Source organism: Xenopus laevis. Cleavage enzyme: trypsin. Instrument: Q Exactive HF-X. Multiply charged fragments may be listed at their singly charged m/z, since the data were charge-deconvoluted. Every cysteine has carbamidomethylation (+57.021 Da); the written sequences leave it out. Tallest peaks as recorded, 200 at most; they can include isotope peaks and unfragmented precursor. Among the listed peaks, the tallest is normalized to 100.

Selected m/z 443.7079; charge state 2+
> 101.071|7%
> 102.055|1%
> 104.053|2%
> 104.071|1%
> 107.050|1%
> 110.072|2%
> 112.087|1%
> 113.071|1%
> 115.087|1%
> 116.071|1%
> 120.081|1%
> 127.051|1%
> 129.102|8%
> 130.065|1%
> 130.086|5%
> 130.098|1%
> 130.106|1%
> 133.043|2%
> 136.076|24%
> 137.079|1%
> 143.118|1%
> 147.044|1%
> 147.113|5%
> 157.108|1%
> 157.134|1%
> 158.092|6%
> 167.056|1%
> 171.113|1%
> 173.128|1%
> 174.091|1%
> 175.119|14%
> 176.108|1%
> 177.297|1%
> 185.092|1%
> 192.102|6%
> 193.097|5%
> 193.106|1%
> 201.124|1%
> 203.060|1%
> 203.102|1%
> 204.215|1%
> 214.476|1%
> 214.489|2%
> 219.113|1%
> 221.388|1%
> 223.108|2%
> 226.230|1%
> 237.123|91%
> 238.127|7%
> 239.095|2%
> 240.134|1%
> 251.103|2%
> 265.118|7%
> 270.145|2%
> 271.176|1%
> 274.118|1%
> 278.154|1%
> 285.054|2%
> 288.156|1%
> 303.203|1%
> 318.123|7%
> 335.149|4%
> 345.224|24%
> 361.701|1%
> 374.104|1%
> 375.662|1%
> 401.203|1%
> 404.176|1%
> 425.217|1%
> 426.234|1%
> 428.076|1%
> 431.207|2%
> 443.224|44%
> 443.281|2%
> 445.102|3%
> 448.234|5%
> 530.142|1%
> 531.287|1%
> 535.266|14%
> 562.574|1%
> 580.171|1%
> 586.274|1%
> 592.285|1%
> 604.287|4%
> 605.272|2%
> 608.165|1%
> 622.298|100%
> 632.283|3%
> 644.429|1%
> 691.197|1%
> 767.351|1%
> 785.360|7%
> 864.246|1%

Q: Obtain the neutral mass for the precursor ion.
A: Multiplying (m/z − 1.00728) by 2 gives a neutral mass of 885.401 Da.

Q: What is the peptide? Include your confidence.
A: TYSSLCR (99%)

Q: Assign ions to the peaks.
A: 175.119 (y1) | 335.149 (y2) | 448.234 (y3) | 535.266 (y4) | 622.298 (y5) | 785.360 (y6) | 265.118 (b2) | 157.108 (y1-H2O) | 158.092 (y1-NH3) | 318.123 (y2-NH3) | 431.207 (y3-NH3) | 604.287 (y5-H2O) | 605.272 (y5-NH3) | 767.351 (y6-H2O) | 237.123 (a2) | 173.128 (int(SL-CO)) | 201.124 (int(SL)) | 223.108 (int(YS-CO)) | 251.103 (int(YS)) | 270.145 (int(SSL-H2O)) | 288.156 (int(SSL)) | 112.087 (R-NH3 immonium) | 133.043 (C(cam) immonium) | 136.076 (Y immonium) | 137.079 (Y immonium isotope) | 238.127 (a2 isotope)

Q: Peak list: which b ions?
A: b2.

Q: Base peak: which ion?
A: At m/z 622.298: y5, corresponding to the last 5 residues (SSLCR), charge 1+.

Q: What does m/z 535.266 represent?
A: m/z 535.266 = y4; the last 4 residues (SLCR), charge 1+.

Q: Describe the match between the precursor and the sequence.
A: Theoretical m/z = 443.7080, thus error = -0.2 ppm.